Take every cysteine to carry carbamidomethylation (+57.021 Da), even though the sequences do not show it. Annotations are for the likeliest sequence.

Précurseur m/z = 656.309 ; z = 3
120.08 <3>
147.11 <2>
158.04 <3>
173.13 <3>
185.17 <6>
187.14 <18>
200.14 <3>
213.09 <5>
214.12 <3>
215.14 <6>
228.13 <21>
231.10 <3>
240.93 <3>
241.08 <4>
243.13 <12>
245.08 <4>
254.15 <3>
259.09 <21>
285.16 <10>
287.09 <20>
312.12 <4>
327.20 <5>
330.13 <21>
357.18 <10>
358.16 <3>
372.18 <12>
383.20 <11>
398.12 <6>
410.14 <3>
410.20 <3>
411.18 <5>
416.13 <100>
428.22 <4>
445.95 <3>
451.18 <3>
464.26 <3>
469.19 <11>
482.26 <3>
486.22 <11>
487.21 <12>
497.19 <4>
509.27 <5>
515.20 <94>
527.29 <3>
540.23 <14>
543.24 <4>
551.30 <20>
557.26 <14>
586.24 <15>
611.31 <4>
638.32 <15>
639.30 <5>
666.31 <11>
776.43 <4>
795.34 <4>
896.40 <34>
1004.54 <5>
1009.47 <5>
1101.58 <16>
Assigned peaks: 896.40 [y_8], 187.14 [a_2], 666.31 [y_6], 215.14 [b_2], 1009.47 [y_9], 795.34 [y_7], 120.08 [imm. F], 147.11 [y_1]
Leading candidate: TLEELDEQITEGADEFK
Confidence in the match: 90%
Modifications: none
Formula: C84H131N19O35
Cleavages seen: 6 of 16
Protein: Structural maintenance of chromosomes protein (LOC113499145, A0A7E5W3U5)
Position in protein: 967-983

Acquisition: Organisms in this study: Spodoptera frugiperda and Trichoplusia ni. Experimental condition: strain: High Five; material: cells; extract: tryptic peptides, high pH reversed-phase prefractionated; method: MaxQuant Andromeda peak list, HCD FTMS. Protein cleavage by trypsin. These are deconvoluted peaks, so an ion of higher charge, the precursor included, can appear at its 1+ m/z.